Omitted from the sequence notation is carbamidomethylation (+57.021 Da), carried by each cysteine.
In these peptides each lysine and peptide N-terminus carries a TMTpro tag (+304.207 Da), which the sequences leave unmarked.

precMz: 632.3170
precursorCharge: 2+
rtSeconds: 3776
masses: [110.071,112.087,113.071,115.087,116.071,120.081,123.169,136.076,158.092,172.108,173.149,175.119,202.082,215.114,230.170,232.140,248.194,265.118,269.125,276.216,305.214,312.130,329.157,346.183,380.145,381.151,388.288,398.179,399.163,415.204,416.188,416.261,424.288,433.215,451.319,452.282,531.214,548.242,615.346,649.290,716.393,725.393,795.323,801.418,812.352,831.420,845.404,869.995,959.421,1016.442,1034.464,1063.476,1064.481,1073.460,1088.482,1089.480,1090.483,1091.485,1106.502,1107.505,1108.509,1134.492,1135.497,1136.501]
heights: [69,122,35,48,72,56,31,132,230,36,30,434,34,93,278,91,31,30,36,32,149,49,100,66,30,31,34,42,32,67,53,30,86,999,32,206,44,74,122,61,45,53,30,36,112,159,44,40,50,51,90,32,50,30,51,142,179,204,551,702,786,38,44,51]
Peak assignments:
* 175.12 = y(1)
* 232.14 = y(2)
* 346.18 = y(3)
* 433.22 = y(4)
* 548.24 = y(5)
* 649.29 = y(6)
* 812.35 = y(7)
* 452.28 = b(1)
* 615.35 = b(2)
* 716.39 = b(3)
* 831.42 = b(4)
* 158.09 = y(1)-17
* 215.11 = y(2)-17
* 329.16 = y(3)-17
* 415.20 = y(4)-18
* 416.19 = y(4)-17
* 531.21 = y(5)-17
* 795.32 = y(7)-17
* 424.29 = a(1)
* 202.08 = int(SN)
* 265.12 = int(YT)
* 380.15 = int(YTD)
* 112.09 = imm R-17
* 120.08 = imm F
* 136.08 = imm Y
* 305.21 = cleaved tag
Hits:
* FYTDSNGR (prob. 0.99)
Molecular formula: C49[13C]7H83N13[15N]2O18
Theoretical neutral mass: 1262.6216 Da
Share of listed intensity explained: 47%
Protein: Lysosomal alpha-mannosidase (MAN2B1, O00754)
Organism: Homo sapiens
Precursor neutral mass: 1262.619 Da

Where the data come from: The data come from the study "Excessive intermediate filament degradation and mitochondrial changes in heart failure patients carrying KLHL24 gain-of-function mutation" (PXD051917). The sample analysed here came from Homo sapiens. Protein digestion was performed with trypsin. The peptide ions were fragmented by HCD; the mass spectrometer was Orbitrap Exploris 480.